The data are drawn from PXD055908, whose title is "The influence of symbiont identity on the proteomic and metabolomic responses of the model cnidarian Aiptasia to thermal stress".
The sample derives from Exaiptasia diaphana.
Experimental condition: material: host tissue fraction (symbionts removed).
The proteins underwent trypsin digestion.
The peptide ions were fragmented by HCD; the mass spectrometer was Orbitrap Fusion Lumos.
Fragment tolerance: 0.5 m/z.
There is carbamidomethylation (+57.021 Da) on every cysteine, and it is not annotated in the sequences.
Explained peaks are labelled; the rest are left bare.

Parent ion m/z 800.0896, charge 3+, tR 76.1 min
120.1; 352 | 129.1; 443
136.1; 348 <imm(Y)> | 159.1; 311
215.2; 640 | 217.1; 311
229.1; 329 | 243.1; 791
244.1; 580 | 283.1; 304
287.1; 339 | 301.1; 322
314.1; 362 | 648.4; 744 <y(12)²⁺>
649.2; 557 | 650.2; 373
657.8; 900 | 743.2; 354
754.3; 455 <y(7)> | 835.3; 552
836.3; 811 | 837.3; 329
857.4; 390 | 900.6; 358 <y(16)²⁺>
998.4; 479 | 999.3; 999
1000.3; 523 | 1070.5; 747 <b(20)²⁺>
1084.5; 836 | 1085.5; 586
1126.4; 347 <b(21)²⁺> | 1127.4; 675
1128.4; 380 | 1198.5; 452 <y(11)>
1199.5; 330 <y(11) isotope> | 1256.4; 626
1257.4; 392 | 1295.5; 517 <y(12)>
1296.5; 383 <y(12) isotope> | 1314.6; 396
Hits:
1. GDPTDLYEIVPDSKNPNIGLIK, 90%
Theoretical neutral mass: 2397.2428 Da
Intensity explained: 23%
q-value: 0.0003
Taxon: Exaiptasia diaphana
Observed mass: 2397.247 Da